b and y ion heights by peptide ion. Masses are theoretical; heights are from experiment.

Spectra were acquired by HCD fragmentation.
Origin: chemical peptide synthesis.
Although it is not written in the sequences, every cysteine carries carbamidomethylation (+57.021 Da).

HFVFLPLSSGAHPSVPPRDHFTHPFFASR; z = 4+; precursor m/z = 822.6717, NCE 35
[175.12,405] y1
[285.13,763] b2
[384.20,234] b3
[531.27,123] b4
[644.36,282] b5
[647.34,66] b12(2+)
[724.38,187] y6
[759.37,195] y12(2+)
[856.43,305] y14(2+)
[882.11,275] y24(3+)
[949.48,145] y16(2+)
[998.00,999] y17(2+)
[1066.53,165] y18(2+)
[1130.56,155] y20(2+)
[1217.59,120] y22(2+)
[1246.61,141] y10
[1322.66,240] y24(2+)

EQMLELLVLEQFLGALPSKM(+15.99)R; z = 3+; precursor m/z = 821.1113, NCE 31
[175.12,115] y1
[258.11,999] b2
[317.67,38] y5(2+)
[322.15,78] y2
[389.15,322] b3
[438.24,30] y8(2+)
[450.25,30] y3
[494.78,42] y9(2+)
[502.23,67] b4
[537.28,51] y4
[631.28,45] b5
[632.35,112] y11(2+)
[634.33,994] y5
[696.87,163] y12(2+)
[744.36,69] b6
[747.42,271] y6
[753.41,328] y13(2+)
[802.95,389] y14(2+)
[818.46,182] y7
[857.44,61] b7
[859.49,422] y15(2+)
[875.48,803] y8
[916.03,274] y16(2+)
[956.51,69] b8
[980.55,323] y17(2+)
[988.56,428] y9
[1037.09,162] y18(2+)
[1069.60,28] b9
[1102.61,144] y19(2+)
[1135.63,263] y10
[1263.69,180] y11
[1392.73,170] y12
[1505.81,157] y13
[1604.88,41] y14

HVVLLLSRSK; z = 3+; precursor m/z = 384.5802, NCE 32
[147.11,152] y1
[234.14,42] y2
[237.13,500] b2
[239.14,26] y4(2+)
[295.68,98] y5(2+)
[336.20,735] b3
[352.23,33] y6(2+)
[390.25,131] y3
[408.77,18] y7(2+)
[449.29,843] b4
[458.30,13] y8(2+)
[459.80,9] b8(2+)
[477.28,999] y4
[507.84,8] y9(2+)
[562.37,180] b5
[590.36,912] y5
[703.45,238] y6
[816.53,61] y7

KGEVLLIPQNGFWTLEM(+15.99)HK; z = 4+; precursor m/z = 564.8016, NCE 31
[147.11,48] y1
[186.12,11] b2
[264.16,5] b5(2+)
[284.17,57] y2
[315.17,37] b3
[320.71,12] b6(2+)
[337.17,14] y5(2+)
[387.69,30] y6(2+)
[414.23,68] b4
[431.21,64] y3
[480.73,18] y7(2+)
[501.91,210] y12(3+)
[527.32,302] b5
[560.25,104] y4
[582.78,14] y9(2+)
[639.80,42] y10(2+)
[640.40,999] b6
[673.33,112] y5
[703.83,50] y11(2+)
[752.36,676] y12(2+)
[753.49,166] b7
[774.38,145] y6
[808.90,16] y13(2+)
[960.46,90] y7
[1107.53,27] y8
[1164.55,35] y9
[1278.59,69] y10
[1406.65,5] y11

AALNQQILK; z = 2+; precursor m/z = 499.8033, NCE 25
[143.08,325] b2
[147.11,290] y1
[256.17,174] b3
[260.20,250] y2
[315.20,3] y5(2+)
[370.21,58] b4
[372.22,52] y6(2+)
[373.28,91] y3
[428.77,837] y7(2+)
[464.28,164] y8(2+)
[498.27,35] b5
[501.34,138] y4
[626.33,37] b6
[629.40,286] y5
[739.41,74] b7
[743.44,999] y6
[852.49,62] b8
[856.53,619] y7
[927.56,50] y8